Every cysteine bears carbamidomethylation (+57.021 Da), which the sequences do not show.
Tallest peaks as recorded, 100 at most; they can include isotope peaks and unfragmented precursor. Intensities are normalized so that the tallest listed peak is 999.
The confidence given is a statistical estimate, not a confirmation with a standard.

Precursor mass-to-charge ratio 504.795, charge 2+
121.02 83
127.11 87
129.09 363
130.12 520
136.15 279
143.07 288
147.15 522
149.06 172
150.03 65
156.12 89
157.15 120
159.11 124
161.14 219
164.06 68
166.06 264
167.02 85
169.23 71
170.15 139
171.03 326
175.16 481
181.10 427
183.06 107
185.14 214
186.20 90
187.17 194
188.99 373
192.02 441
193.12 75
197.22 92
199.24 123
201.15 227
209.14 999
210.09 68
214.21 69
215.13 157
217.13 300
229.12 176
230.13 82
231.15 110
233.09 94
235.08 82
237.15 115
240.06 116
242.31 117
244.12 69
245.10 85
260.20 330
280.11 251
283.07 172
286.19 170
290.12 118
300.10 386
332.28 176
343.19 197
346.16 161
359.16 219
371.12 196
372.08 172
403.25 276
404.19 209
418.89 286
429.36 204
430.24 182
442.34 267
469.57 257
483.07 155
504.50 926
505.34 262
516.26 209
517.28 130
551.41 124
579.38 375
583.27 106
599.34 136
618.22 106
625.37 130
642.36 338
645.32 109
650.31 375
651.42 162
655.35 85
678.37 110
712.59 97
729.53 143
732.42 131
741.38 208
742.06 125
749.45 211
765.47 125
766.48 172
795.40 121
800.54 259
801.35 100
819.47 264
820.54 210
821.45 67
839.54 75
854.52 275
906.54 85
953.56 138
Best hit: AHAADIAVLK
Reliability: secure
Alternative assignments: none found
Modified residues: none; Chemical formula: C45H77N13O13; Calculated mass: 1007.5764 Da; Intensity explained: 26%; Protein: o-succinylbenzoate synthase (menC, A0QRG0); Organism: Mycolicibacterium smegmatis; Precursor neutral mass: 1007.575 Da; Order not fixed by the main ion series: A1-H2, A4-I6
Annotated peaks:
129.09: y1-H2O
130.12: y1-NH3
147.15: y1
181.10: a2
209.14: b2
260.20: y2
280.11: b3
359.16: y3
579.38: b6
650.31: b7
651.42: b7 isotope
729.53: y7
749.45: b8
800.54: y8
801.35: y8 isotope

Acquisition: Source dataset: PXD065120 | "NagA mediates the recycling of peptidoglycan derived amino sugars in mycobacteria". Taxonomy: Mycolicibacterium smegmatis. Sample conditions: material: whole cells; medium: Middlebrook 7H9; time: mid-exponential phase (OD600 0.8); genotype: wild type. The sample was digested using trypsin. Note that the instrument was Orbitrap Fusion. Fragment masses are of low resolution, good to about 0.5 m/z.